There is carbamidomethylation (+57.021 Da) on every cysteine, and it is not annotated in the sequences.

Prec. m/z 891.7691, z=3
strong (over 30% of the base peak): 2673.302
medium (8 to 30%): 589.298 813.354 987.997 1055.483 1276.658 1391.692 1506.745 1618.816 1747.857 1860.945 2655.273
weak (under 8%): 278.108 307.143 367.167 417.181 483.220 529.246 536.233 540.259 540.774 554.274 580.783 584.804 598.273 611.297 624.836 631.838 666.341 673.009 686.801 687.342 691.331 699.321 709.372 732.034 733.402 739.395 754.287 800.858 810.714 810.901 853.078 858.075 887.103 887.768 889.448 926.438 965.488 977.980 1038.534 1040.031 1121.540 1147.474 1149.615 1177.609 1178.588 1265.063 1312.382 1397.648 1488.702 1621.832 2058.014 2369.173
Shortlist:
  GNVEHKN(+0.98)GQLVVDNLEINTYQCK (70%)
  GN(+0.98)VEHKNGQLVVDNLEINTYQCK (15%)
The site of the modification is ambiguous.
Organism: Mus musculus | Precursor neutral mass: 2672.285 Da
Identified fragments for the leading candidate: precursor 2673.30 | y8 1055.48 | y6 813.35 | b11^2+ 589.30 | b16 1747.86 | b15 1618.82 | b12 1276.66 | b13 1391.69 | b17 1860.95 | b18^2+ 988.00 | b19^2+ 1038.53 | y7 926.44 | b19-18 2058.01 | b13-18^2+ 687.34 | b14-17 1488.70 | y2 307.14 | y4 598.27 | b11 1177.61 | y11 1397.65 | y5 699.32 | b11-17^2+ 580.78 | b9^2+ 483.22

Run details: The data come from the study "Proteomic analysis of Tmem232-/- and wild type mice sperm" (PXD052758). The sample was sourced from Mus musculus. Conditions of this sample: material: sperm from caudal epididymis; time: 8 weeks old; multiplexed genotypes: Tmem232 knockout and wild type. The digestion used trypsin. Measurements were performed with timsTOF Pro as the instrument. The software merged each recognised isotope cluster into one peak at charge 1.